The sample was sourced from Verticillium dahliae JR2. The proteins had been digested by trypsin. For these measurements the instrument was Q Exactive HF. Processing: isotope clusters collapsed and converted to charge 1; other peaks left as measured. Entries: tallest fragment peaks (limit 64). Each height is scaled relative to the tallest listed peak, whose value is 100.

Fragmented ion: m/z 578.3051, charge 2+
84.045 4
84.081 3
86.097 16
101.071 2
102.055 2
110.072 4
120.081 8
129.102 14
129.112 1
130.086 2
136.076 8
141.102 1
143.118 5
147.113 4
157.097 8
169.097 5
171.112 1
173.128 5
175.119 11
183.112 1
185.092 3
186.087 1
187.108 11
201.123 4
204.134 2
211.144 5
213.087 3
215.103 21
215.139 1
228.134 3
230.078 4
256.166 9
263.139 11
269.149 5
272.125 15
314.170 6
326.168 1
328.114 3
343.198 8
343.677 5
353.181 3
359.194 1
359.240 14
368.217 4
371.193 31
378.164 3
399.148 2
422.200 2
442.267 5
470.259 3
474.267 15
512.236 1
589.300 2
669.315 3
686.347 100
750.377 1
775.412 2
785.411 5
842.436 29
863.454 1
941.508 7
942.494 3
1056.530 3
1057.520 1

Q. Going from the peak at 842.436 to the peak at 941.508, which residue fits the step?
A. A difference of 99.072 is observed; it matches valine (V), residue mass 99.068.

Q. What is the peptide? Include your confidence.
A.
1) VDVGVPDDALR (high, 99%)

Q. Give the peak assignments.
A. 686.35 y6, 371.19 b4, 842.44 y8, 215.10 b2, 86.10 imm. L/I, 272.13 internal-DVG, 474.27 y4, 129.10 internal-VG-CO, 359.24 y3, 175.12 y1, 187.11 a2, 256.17 internal-VGV, 343.20 a4, 157.10 internal-VG, 941.51 y9, 314.17 b3, 442.27 a5, 343.68 y6 2+, 785.41 y7, 1056.53 y10, 470.26 b5, 185.09 internal-PD-CO, 669.32 y6-NH3, 213.09 internal-PD, 353.18 b4-H2O, 328.11 internal-PDD, 399.15 internal-PDDA, 129.11 imm. R, 512.24 internal-PDDAL